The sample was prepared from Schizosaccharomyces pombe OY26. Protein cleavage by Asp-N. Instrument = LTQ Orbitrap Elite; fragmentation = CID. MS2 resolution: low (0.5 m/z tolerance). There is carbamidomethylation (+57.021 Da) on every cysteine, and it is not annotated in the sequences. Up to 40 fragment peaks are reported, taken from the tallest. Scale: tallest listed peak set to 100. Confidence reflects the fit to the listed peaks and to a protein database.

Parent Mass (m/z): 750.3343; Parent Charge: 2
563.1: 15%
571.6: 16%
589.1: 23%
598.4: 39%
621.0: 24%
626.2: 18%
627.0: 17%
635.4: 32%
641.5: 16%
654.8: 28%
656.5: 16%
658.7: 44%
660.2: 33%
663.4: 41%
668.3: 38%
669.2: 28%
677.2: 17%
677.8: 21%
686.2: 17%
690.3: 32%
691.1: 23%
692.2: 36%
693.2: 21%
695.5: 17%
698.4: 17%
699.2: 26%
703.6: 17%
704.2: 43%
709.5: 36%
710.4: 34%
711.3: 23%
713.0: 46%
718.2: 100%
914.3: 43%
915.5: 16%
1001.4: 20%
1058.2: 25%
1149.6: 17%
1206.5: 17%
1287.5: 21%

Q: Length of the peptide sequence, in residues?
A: 15 residues.

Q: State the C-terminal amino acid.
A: Glycine (G)

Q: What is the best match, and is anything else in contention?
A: {"VIDNGSGM(+15.99)CKAGFAG": "secure, 99%"}

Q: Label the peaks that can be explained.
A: 626.2 = b7-NH3 | 713.0 = b14^2+ | 914.3 = y9 | 1001.4 = y10 | 1058.2 = y11 | 1149.6 = b11 | 1206.5 = b12 | 1287.5 = y13

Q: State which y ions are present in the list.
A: y9, y10, y11 and y13.

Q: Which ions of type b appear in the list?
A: b11, b12 and b14.

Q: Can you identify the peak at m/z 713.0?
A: The peak at m/z 713.0 is the ion b14^2+, which here means the first 14 residues (VIDNGSGMCKAGFA), charge 2+.

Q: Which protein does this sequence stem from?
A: Actin (act1, P10989), residues 9 to 23.